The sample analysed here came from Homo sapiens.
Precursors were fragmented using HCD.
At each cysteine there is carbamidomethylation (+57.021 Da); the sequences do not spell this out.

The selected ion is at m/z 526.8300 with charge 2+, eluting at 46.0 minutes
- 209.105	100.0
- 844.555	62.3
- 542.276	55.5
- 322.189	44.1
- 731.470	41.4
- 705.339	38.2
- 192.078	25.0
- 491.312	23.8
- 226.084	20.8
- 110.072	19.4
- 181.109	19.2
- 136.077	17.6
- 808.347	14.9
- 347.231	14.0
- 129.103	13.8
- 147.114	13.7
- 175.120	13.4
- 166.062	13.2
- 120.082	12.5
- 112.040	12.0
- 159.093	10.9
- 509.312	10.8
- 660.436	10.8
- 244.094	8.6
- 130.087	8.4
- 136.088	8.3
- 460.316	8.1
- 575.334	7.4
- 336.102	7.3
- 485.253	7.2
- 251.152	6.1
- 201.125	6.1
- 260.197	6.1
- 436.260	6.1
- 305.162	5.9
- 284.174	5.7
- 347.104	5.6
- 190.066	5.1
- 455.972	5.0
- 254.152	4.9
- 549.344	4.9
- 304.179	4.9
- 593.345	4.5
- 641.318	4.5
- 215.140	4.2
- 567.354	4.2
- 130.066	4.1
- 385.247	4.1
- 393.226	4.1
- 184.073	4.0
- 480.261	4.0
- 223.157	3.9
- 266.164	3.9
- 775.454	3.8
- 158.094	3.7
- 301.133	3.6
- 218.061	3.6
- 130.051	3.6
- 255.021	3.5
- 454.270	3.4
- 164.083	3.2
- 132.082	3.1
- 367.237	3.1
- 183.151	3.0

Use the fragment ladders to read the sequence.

For the precursor at m/z 526.8300 in charge state 2+, the neutral mass is 1051.645 Da.

We read the y series from the C-terminus, starting from water plus a proton (19.018):
y1 147.114: +128.096 = K
y2 260.197: +113.083 = L/I
y3 347.231: +87.034 = S
y4 460.316: +113.085 = L/I
y6 660.436: +200.120 = perhaps L/I + S, or T + V (order unknown)
y7 731.470: +71.034 = A
y8 844.555: +113.085 = L/I
Last y -> MH+ (whole peptide): 208.10 = perhaps A + H (order unknown)

Take a proton (1.007) as the start and read the b series from the N-terminus:
b2 209.105: +208.098 = perhaps A + H (order unknown)
b3 322.189: +113.084 = L/I
b4 393.226: +71.037 = A
b5 480.261: +87.035 = S
b6 593.345: +113.084 = L/I

Reading, N- to C-terminus: [208.098]LASLLSLK (unresolved stretches are given as masses). L = Leu or Ile.

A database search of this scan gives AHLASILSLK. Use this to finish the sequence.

208.098 = AH (calculated 208.096)
Whole peptide: calculated 1051.639 Da, measured 1051.645.

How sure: 0.99
Peak annotations:
* 110.072 = imm(H)
* 129.103 = y1-H2O
* 130.087 = y1-NH3
* 147.114 = y1
* 181.109 = a2
* 201.125 = internal-SI
* 209.105 = b2
* 223.157 = internal-HL-CO
* 251.152 = internal-HL
* 260.197 = y2
* 304.179 = b3-H2O
* 322.189 = b3
* 347.231 = y3
* 385.247 = internal-LASI
* 393.226 = b4
* 460.316 = y4
* 480.261 = b5
* 491.312 = y9(2+)
* 575.334 = b6-H2O
* 593.345 = b6
* 660.436 = y6
* 731.470 = y7
* 775.454 = b8-H2O
* 844.555 = y8